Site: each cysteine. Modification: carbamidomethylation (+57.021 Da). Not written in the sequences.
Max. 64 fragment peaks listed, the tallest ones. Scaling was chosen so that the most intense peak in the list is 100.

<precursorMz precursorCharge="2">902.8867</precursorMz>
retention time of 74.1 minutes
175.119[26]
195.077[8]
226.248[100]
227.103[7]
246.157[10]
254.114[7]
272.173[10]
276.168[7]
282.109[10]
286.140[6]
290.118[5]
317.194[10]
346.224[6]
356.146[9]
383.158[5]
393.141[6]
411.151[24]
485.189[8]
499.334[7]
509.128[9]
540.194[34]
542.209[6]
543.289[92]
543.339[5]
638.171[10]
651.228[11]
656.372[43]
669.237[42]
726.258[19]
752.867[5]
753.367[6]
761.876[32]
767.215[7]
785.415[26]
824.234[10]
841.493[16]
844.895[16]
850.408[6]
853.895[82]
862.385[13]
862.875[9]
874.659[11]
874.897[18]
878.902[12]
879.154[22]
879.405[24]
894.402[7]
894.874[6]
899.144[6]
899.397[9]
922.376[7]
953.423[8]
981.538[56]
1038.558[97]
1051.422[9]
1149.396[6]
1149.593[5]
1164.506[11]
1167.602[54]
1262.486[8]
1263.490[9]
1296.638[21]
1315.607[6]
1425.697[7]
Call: DS[Phospho]PEEEGPVELPEAAR [0.99]
Error: +1.4 ppm | Matched intensity: 69% | Backbone bonds with an ion: 12 of 15 | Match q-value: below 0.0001 | Neutral mass: 1803.759 Da | Order not fixed by the main ion series: D1-S2, P8-V9, P12-E13
Ions assigned: 175.119: y(1), 227.103: PE internal, 246.157: y(2), 282.109: b(3)-H3PO4, 317.194: y(3), 356.146: PEE internal, 411.151: b(4)-H3PO4, 485.189: PEEE internal, 509.128: b(4), 540.194: b(5)-H3PO4, 542.209: PEEEG internal, 543.289: y(5), 638.171: b(5), 656.372: y(6), 669.237: b(6)-H3PO4, 726.258: b(7)-H3PO4, 752.867: y(14)-H2O 2+, 753.367: y(14)-NH3 2+, 761.876: y(14) 2+, 767.215: b(6), 785.415: y(7), 824.234: b(7), 853.895: p-H3PO4 2+, 922.376: b(9)-H3PO4, 981.538: y(9), 1038.558: y(10), 1051.422: b(10)-H3PO4, 1149.396: b(10), 1149.593: y(11)-H2O, 1164.506: b(11)-H3PO4, 1167.602: y(11), 1262.486: b(11), 1263.490: b(11) isotope, 1296.638: y(12), 1425.697: y(13)

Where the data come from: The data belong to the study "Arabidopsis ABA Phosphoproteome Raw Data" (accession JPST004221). Sample origin: Arabidopsis thaliana. Sample conditions: strain: Col-0; genotype: wild type; material: root; treatment: abscisic acid (ABA); dose: 50 µM; time: 0 min; extract: phosphopeptide enrichment (HAMMOC). enzyme=trypsin. Instrument: Q Exactive, HCD.